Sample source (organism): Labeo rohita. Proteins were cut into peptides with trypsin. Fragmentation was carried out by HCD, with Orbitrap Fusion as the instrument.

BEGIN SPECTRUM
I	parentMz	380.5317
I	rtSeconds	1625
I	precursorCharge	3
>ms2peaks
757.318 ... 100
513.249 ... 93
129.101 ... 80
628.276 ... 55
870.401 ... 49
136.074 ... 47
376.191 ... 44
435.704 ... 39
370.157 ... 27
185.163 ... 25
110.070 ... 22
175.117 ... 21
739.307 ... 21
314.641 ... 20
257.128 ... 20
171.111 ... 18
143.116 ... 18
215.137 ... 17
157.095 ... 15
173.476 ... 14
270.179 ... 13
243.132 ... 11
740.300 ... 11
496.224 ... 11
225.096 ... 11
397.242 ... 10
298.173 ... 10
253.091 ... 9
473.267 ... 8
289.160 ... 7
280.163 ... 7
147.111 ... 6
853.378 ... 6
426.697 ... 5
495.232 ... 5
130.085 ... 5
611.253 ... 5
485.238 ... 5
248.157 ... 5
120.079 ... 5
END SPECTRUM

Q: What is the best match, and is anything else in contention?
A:
1) LGVIEDHSNR - confident, 99%

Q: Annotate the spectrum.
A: Imm-H (110.070), int(GV-CO) (129.101), a2 (143.116), int(GV) (157.095), b2 (171.111), y1 (175.117), int(IE-CO) (215.137), int(HS) (225.096), int(IE) (243.132), int(DH) (253.091), y4++ (257.128), b3 (270.179), y2 (289.160), y5++ (314.641), y6-H2O++ (370.157), y3 (376.191), y7-H2O++ (426.697), y7++ (435.704), y8++ (485.238), y4-NH3 (496.224), y4 (513.249), y5-NH3 (611.253), y5 (628.276), y6-H2O (739.307), y6 (757.318), y7-NH3 (853.378), y7 (870.401)

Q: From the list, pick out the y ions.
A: y1, y2, y3, y4, y5, y6, y7 and y8.

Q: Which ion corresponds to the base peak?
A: m/z 757.318 corresponds to y6, i.e. the last 6 residues (EDHSNR), charge 1+.